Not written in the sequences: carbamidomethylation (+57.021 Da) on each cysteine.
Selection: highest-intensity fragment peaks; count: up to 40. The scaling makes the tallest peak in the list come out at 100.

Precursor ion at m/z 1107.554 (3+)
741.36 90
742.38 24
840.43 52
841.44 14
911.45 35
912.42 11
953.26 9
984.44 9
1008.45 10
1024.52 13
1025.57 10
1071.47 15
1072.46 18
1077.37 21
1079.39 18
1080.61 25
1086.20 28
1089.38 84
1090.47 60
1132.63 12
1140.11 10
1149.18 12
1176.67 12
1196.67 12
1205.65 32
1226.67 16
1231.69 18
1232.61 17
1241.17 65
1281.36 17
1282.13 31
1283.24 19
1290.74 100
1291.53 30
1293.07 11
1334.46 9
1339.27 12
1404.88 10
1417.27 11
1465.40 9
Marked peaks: 741.36 y7, 840.43 y8 +V, 911.45 y9 +A, 1024.52 y10 +L, 984.44 b8, 1071.47 b9 +S, 1149.18 b20²⁺, 1205.65 b21²⁺ +L, 1241.17 b22²⁺ +A, 1290.74 b23²⁺ +V, 1339.27 b24²⁺ +P, 1417.27 b26²⁺ +GV, 1140.11 b20-H2O²⁺, 1196.67 b21-H2O²⁺, 1282.13 b23-H2O²⁺ or b23-NH3²⁺, 742.38 y7 iso1, 841.44 y8 iso1, 912.42 y9 iso1, 1025.57 y10 iso1
Candidate sequences:
#1 SLR(+6)DDYEVSCPELDQLVEAALAVPGVYGSR(+6), 90%
Elemental formula: C131[13C]12H226N38O50S; Bonds covered: 8 of 29; Residues whose order the peaks leave open: S1-V8, C10-A20, G25-V26, Y27-R30

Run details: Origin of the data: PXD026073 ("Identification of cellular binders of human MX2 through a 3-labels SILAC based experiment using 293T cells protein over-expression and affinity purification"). Sample source (organism): Homo sapiens. The study searches for cellular proteins that bind the interferon-induced antiviral protein MX2 in human 293T cells. Tagged MX2, MX1, the MX2 R11-13A mutant, GFP or GFP fused to the MX2 amino-terminal domain, or empty vector were over-expressed in cells labelled by 3-plex SILAC, affinity purified, pooled and compared by binding protein ratios. SILAC-labelled 293T cells transfected with tagged constructs; streptavidin affinity purification; pooled samples on SDS-PAGE, in-gel trypsin digestion; nanoLC C18 reversed phase, Orbitrap Velos Pro, data-dependent Top20 CID. Conditions of this sample: strain: 293T; material: cell lysate; extract: streptavidin affinity purification. Digestion was done with trypsin. For these measurements the instrument was LTQ Orbitrap Velos. Fragment m/z values are accurate only to about 0.5.